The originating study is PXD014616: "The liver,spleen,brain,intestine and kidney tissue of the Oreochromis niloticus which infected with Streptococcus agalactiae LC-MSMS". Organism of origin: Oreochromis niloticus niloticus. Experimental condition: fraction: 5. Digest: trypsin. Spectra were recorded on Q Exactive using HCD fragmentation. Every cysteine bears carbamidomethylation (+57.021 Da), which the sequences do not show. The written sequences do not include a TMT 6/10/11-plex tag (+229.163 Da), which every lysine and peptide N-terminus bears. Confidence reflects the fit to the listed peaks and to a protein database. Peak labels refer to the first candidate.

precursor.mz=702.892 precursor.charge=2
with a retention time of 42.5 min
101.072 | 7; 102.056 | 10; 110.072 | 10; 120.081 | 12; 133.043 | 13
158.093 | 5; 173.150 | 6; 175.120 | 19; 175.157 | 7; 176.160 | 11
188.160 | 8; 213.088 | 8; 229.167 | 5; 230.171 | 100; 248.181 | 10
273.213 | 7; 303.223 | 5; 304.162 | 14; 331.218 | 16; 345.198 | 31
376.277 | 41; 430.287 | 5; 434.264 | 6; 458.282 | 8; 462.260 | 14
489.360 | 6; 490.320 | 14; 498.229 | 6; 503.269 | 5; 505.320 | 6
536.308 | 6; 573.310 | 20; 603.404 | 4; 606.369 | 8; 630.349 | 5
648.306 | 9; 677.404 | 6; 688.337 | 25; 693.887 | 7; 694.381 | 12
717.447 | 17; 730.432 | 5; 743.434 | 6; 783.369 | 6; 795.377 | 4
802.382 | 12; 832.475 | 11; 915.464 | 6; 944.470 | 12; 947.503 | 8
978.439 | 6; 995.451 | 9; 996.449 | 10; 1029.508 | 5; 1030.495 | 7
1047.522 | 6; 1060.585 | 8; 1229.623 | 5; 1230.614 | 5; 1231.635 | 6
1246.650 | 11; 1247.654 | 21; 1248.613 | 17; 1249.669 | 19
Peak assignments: 376.28 = y1; 490.32 = y2; 603.40 = y3; 717.45 = y4; 832.48 = y5; 947.50 = y6; 1060.59 = y7; 345.20 = b1; 458.28 = b2; 573.31 = b3; 688.34 = b4; 802.38 = b5; 915.46 = b6; 1029.51 = b7; 430.29 = a2; 693.89 = prec-H2O^2; 694.38 = prec-NH3^2; 230.17 = cleaved tag
Ranked matches:
- DLDDNLNK [99%]
Modified residues: only the fixed ones
Intensity explained: 45%
Backbone bonds with an ion: 7 of 7
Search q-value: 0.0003
Protein's organism: Oreochromis niloticus
Measured neutral mass: 1403.769 Da
Order not fixed by the main ion series: none